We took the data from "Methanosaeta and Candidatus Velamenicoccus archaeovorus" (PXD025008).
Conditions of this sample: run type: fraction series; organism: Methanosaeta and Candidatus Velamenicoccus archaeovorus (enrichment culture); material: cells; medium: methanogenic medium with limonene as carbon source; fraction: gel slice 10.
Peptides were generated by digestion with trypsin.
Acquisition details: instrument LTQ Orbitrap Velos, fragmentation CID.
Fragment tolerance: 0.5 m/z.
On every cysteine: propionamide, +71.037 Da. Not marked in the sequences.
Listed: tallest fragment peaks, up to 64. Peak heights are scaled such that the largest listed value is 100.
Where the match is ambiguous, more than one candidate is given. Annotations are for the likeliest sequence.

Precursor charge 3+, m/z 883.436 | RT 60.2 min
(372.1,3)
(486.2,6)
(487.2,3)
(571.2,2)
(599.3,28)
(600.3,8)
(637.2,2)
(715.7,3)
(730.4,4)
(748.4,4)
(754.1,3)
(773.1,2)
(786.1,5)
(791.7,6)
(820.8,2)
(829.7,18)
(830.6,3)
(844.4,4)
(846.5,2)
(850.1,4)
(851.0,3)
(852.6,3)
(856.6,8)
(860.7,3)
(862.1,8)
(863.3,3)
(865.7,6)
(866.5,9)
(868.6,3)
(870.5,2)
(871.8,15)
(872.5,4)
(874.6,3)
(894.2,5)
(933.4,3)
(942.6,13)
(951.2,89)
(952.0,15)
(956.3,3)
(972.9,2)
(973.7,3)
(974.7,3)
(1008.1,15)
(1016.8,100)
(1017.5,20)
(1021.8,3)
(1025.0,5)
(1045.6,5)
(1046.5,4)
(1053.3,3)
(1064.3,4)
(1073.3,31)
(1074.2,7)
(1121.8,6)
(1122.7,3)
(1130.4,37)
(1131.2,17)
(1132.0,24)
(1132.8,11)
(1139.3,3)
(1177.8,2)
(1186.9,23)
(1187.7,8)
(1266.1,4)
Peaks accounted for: 486.2 [b(4)-H2O], 599.3 [b(5)-H2O], 730.4 [b(6)-H2O], 748.4 [b(6)], 829.7 [y(14)²⁺], 951.2 [y(16)²⁺], 1016.8 [y(17)²⁺], 1073.3 [y(18)²⁺], 1130.4 [y(19)²⁺], 1186.9 [y(20)²⁺]
Sequence: EM[Oxidation]INLMNENNLTELEIEKEGLR, 90%
Mods: oxidation on M2; Theoretical neutral mass: 2647.2833 Da; Explained intensity: 52%; Bond coverage: 6 of 21